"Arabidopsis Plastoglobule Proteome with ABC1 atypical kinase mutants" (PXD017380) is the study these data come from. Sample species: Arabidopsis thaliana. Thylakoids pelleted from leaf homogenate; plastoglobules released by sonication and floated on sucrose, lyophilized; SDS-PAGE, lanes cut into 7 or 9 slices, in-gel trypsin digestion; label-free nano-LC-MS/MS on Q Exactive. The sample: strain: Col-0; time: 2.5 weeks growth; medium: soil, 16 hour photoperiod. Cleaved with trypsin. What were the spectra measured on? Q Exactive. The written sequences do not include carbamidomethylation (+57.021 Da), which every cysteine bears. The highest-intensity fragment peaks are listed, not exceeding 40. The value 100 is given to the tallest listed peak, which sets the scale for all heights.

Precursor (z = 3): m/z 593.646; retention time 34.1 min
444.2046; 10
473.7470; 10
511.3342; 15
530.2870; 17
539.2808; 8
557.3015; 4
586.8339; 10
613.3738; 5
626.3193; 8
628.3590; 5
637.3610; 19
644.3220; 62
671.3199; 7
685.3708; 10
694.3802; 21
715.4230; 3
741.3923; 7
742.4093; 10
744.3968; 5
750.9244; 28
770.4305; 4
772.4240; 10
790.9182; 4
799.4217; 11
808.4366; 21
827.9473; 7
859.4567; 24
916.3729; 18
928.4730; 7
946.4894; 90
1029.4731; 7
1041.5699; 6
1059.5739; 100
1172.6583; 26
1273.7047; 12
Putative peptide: YDLNTIISSKPK[+27.9949]DEK, probable, 85%; alternatively other, outside chance, 15%
Intensity explained: 83%
Backbone bonds with an ion: 10 of 14
Precursor neutral mass: 1777.916 Da
Order not shown by the fragments: P11-K15
What each peak is:
| m/z | ion |
|---|---|
| 473.7470 | y8^2+ |
| 530.2870 | y9^2+ |
| 586.8339 | y10^2+ |
| 626.3193 | y5-18 |
| 628.3590 | y11-18^2+ |
| 637.3610 | y11^2+ |
| 644.3220 | y5 |
| 685.3708 | y12-18^2+ |
| 694.3802 | y12^2+ |
| 742.4093 | y13-17^2+ |
| 750.9244 | y13^2+ |
| 772.4240 | y6 |
| 799.4217 | y14-18^2+ |
| 808.4366 | y14^2+ |
| 859.4567 | y7 |
| 928.4730 | y8-18 |
| 946.4894 | y8 |
| 1041.5699 | y9-18 |
| 1059.5739 | y9 |
| 1172.6583 | y10 |
| 1273.7047 | y11 |